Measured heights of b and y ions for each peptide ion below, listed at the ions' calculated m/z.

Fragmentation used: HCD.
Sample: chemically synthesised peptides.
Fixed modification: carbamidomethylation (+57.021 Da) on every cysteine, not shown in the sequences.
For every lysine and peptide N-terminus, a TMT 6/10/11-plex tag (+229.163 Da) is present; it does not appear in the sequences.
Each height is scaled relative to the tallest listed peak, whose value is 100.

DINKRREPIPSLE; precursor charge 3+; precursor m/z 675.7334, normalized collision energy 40
[148.060,57] <y1>|[261.145,54] <y2>
[345.197,75] <b1>|[348.177,8] <y3>
[445.229,100] <y4>|[458.281,8] <b2>
[465.295,14] <b4^2>|[543.345,11] <b5^2>
[558.313,5] <y5>|[572.324,6] <b3>
[621.396,37] <b6^2>|[685.917,15] <b7^2>
[734.443,9] <b8^2>|[790.985,11] <b9^2>
[839.512,15] <b10^2>|[841.002,38] <y12^2>
[883.028,11] <b11^2>

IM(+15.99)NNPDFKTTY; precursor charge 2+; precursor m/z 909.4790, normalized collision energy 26
[343.254,53] <b1>|[490.290,14] <b2>
[550.795,1] <y7^2>|[604.333,11] <b3>
[717.894,44] <b8^2>|[718.376,53] <b4>
[738.356,3] <y10^2>|[741.434,17] <y4>
[768.418,31] <b9^2>|[815.428,2] <b5>
[818.942,37] <b10^2>|[888.503,100] <y5>
[930.455,52] <b6>|[1003.530,4] <y6>
[1077.524,5] <b7>|[1100.583,50] <y7>
[1214.625,13] <y8>|[1328.668,14] <y9>
[1475.704,13] <y10>

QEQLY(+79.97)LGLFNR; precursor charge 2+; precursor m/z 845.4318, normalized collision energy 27
[175.119,100] <y1>|[289.162,45] <y2>
[358.229,75] <b1>|[436.230,54] <y3>
[487.271,78] <b2>|[606.336,23] <y5>
[615.330,50] <b3>|[719.420,19] <y6>
[728.414,25] <b4>|[962.450,21] <y7>
[971.444,22] <b5>|[1075.534,20] <y8>
[1084.528,20] <b6>|[1141.549,22] <b7>
[1254.633,24] <b8>|[1515.745,25] <b10>

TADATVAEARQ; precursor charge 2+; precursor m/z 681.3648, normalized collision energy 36
[147.076,9] <y1>|[331.218,32] <b1>
[374.215,100] <y3>|[402.255,20] <b2>
[517.282,79] <b3>|[608.330,36] <b10^2>
[673.363,42] <y6>|[689.367,47] <b5>
[788.435,37] <b6>|[845.448,68] <y8>
[859.472,34] <b7>|[960.474,22] <y9>
[988.515,33] <b8>|[1031.512,12] <y10>

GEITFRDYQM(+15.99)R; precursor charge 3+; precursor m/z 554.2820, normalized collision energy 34
[175.119,48] <y1>|[287.192,3] <b1>
[322.154,3] <y2>|[416.234,55] <b2>
[442.706,1] <y6^2>|[450.213,4] <y3>
[467.271,23] <b6^2>|[524.785,100] <b7^2>
[529.318,57] <b3>|[606.317,26] <b8^2>
[613.276,13] <y4>|[623.306,10] <y9^2>
[630.366,36] <b4>|[670.346,60] <b9^2>
[728.303,9] <y5>|[743.864,14] <b10^2>
[777.434,7] <b5>

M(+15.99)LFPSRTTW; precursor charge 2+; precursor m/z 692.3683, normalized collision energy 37
[205.097,91] <y1>|[306.145,40] <y2>
[377.206,40] <b1>|[489.276,11] <b6^2>
[490.290,38] <b2>|[563.294,15] <y4>
[590.323,26] <b8^2>|[637.358,66] <b3>
[650.326,9] <y5>|[747.378,100] <y6>
[821.443,21] <b5>|[894.447,81] <y7>
[977.544,17] <b6>|[1007.531,96] <y8>

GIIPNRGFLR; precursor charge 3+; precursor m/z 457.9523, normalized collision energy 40
[175.119,55] <y1>|[287.192,34] <b1>
[288.203,8] <y2>|[324.701,2] <y5^2>
[400.276,100] <b2>|[430.248,12] <y7^2>
[435.271,5] <y3>|[440.782,7] <b6^2>
[469.293,7] <b7^2>|[486.791,5] <y8^2>
[492.293,25] <y4>|[513.360,46] <b3>
[542.827,7] <b8^2>|[543.333,7] <y9^2>
[599.369,4] <b9^2>|[724.456,3] <b5>
[859.490,6] <y7>

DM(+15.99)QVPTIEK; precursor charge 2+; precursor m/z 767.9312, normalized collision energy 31
[345.197,16] <b1>|[376.276,24] <y1>
[492.233,6] <b2>|[505.318,14] <y2>
[618.402,5] <y3>|[620.291,16] <b3>
[719.360,49] <b4>|[816.503,100] <y5>
[915.571,11] <y6>|[917.460,2] <b6>
[1030.544,6] <b7>|[1043.630,3] <y7>
[1159.587,10] <b8>|[1190.665,7] <y8>

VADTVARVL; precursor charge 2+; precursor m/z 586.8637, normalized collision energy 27
[132.102,1] <y1>|[231.170,8] <y2>
[329.239,34] <b1>|[387.271,3] <y3>
[400.276,11] <b2>|[458.309,3] <y4>
[471.782,69] <b7^2>|[515.303,100] <b3>
[521.316,50] <b8^2>|[616.350,10] <b4>
[658.425,96] <y6>|[715.419,16] <b5>
[786.456,7] <b6>|[844.489,23] <y8>

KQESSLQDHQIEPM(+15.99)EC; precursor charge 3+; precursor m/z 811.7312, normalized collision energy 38
[179.048,22] <y1>|[294.218,1] <b1^2>
[308.091,5] <y2>|[358.247,1] <b2^2>
[422.768,6] <b3^2>|[455.126,7] <y3>
[466.284,3] <b4^2>|[509.800,9] <b5^2>
[552.179,24] <y4>|[566.342,8] <b6^2>
[587.428,5] <b1>|[630.372,12] <b7^2>
[687.885,100] <b8^2>|[715.487,2] <b2>
[756.415,32] <b9^2>|[820.444,30] <b10^2>
[844.529,3] <b3>|[876.986,5] <b11^2>
[931.561,2] <b4>|[941.507,7] <b12^2>
[1018.593,3] <b5>|[1131.677,3] <b6>
[1259.736,4] <b7>|[1374.763,9] <b8>